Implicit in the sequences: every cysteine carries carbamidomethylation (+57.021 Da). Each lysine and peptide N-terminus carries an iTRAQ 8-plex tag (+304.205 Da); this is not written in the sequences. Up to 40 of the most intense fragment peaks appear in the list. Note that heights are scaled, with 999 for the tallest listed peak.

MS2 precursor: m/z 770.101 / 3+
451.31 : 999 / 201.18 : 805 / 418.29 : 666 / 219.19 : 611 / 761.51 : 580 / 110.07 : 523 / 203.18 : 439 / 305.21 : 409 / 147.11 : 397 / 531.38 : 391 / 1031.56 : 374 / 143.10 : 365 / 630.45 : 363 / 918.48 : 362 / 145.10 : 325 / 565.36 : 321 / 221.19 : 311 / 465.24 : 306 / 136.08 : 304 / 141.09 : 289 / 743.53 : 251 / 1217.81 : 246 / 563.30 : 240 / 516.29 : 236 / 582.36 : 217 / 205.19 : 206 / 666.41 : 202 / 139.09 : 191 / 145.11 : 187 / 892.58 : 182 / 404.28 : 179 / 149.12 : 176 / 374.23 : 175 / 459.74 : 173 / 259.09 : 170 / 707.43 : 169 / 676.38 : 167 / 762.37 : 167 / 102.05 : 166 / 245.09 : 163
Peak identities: 102.05 Imm-E, 305.21 whole tag, 451.31 y1, 563.30 b2, 565.36 y2, 676.38 b3, 707.43 y4, 918.48 b5, 1031.56 b6
Peptide: EELQNLIQSLEAANK, 99%
Modified residues: only the fixed ones | Cleavages seen: 7 of 14 | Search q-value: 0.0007 | Protein: COMM domain-containing protein 8 (COMMD8, Q9NX08)

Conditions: The sample comes from Homo sapiens. Sample conditions: material: uterosacral ligament connective tissue. Protease: trypsin. For these measurements the instrument was Q Exactive.